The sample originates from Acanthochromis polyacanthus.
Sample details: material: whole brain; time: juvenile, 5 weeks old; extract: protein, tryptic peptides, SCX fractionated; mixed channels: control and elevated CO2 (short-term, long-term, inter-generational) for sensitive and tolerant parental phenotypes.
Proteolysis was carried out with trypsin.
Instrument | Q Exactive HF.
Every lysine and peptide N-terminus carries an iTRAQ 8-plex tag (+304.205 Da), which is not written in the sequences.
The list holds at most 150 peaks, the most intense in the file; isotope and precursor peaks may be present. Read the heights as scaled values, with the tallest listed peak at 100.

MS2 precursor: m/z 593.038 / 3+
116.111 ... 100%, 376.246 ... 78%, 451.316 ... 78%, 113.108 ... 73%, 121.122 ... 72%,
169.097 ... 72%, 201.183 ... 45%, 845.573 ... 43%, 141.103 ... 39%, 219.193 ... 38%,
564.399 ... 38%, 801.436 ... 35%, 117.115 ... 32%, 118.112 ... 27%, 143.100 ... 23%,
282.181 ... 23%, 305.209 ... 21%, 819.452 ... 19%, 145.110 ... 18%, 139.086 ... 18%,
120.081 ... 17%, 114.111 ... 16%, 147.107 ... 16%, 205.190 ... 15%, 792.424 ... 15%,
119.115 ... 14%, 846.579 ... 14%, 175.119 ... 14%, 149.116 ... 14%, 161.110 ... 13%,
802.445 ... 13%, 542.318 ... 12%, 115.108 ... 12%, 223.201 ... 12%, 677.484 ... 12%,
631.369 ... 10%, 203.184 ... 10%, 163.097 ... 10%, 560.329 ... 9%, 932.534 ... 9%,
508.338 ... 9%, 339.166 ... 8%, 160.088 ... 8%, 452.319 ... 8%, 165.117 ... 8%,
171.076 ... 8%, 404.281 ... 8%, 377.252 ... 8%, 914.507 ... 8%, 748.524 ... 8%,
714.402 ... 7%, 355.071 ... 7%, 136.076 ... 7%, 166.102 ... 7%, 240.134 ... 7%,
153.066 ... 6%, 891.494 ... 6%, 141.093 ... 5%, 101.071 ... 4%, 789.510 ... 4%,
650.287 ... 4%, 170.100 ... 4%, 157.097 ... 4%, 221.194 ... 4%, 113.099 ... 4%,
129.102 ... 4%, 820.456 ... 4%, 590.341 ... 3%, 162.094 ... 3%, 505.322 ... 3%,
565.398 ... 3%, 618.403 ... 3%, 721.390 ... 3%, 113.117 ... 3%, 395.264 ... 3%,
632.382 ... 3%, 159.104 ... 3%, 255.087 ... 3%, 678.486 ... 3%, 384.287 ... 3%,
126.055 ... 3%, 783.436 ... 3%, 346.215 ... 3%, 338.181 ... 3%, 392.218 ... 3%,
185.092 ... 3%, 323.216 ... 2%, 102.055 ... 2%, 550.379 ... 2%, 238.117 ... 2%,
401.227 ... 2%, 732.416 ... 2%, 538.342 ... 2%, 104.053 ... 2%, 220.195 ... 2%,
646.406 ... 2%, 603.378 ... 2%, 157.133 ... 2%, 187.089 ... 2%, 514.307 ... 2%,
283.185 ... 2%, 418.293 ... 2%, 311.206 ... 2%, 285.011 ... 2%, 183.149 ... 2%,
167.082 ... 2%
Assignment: APSATSIPAILK (prob. 99%)
Modified residues: only the fixed ones | Formula: C67[13C]14H141N19[15N]2O22 | Calculated mass: 1776.0970 Da | Matched intensity: 57% | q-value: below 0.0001 | Neutral mass: 1776.092 Da
Marked peaks: 113.108 [reporter]; 113.117 [reporter]; 114.111 [reporter]; 115.108 [reporter]; 116.111 [reporter]; 117.115 [reporter]; 118.112 [reporter]; 119.115 [reporter]; 121.122 [reporter]; 282.181 [internal IPA]; 283.185 [internal IPA+i]; 305.209 [intact tag]; 376.246 [b1]; 377.252 [b1+i]; 395.264 [internal IPAI]; 451.316 [y1]; 452.319 [y1+i]; 542.318 [b3-H2O]; 560.329 [b3]; 564.399 [y2]; 565.398 [y2+i]; 603.378 [a4]; 631.369 [b4]; 677.484 [y3]; 678.486 [y3+i]; 714.402 [b5-H2O]; 732.416 [b5]; 748.524 [y4]; 801.436 [b6-H2O]; 802.445 [b6-H2O+i]; 819.452 [b6]; 820.456 [b6+i]; 845.573 [y5]; 846.579 [y5+i]; 932.534 [b7]